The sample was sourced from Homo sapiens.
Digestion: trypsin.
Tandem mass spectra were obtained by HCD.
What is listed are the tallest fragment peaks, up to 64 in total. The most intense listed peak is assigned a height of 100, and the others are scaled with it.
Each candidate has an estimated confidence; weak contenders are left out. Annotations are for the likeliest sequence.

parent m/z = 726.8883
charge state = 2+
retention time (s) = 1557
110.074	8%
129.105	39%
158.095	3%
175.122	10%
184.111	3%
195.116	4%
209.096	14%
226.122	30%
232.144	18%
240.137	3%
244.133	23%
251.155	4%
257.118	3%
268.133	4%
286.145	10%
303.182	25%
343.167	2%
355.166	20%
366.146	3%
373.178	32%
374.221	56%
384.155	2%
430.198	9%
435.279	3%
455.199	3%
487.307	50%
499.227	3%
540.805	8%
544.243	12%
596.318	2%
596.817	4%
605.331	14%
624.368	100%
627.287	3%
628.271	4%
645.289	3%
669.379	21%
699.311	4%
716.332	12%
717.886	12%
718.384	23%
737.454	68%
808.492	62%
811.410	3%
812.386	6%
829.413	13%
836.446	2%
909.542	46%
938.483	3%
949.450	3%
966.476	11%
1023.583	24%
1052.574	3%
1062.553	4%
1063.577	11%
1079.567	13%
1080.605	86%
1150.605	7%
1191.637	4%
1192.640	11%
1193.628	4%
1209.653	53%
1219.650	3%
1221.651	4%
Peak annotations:
175.12,y1 +R
232.14,y2 +G
303.18,y3 +A
374.22,y4 +A
487.31,y5 +L
624.37,y6 +H
737.45,y7 +L
808.49,y8 +A
909.54,y9 +T
1023.58,y10 +N
1080.61,y11 +G
540.81,y11++
1209.65,y12 +E
605.33,y12++
669.38,y13++ +K
244.13,b2 +DK
373.18,b3 +E
430.20,b4 +G
544.24,b5 +N
645.29,b6 +T
716.33,b7 +A
829.41,b8 +L
966.48,b9 +H
1079.57,b10 +L
1150.61,b11 +A
1221.65,b12 +A
158.10,y1-NH3
1063.58,y11-NH3
1191.64,y12-H2O
596.82,y12-NH3++
226.12,b2-H2O
355.17,b3-H2O
627.29,b6-H2O
628.27,b6-NH3
699.31,b7-NH3
811.41,b8-H2O
812.39,b8-NH3
949.45,b9-NH3
938.48,a9
717.89,prec-H2O++
718.38,prec-NH3++
251.16,int LH
435.28,int ALHL
110.07,H immonium
ID: DKEGNTALHLAAGR
Est. probability: 0.99
Mods: none
Precursor mass error: +9.6 ppm
Matched intensity: 88%
Protein match: Ankyrin repeat and death domain-containing protein 1A (ANKDD1A, Q495B1)
Protein's organism: Homo sapiens
Observed mass: 1451.762 Da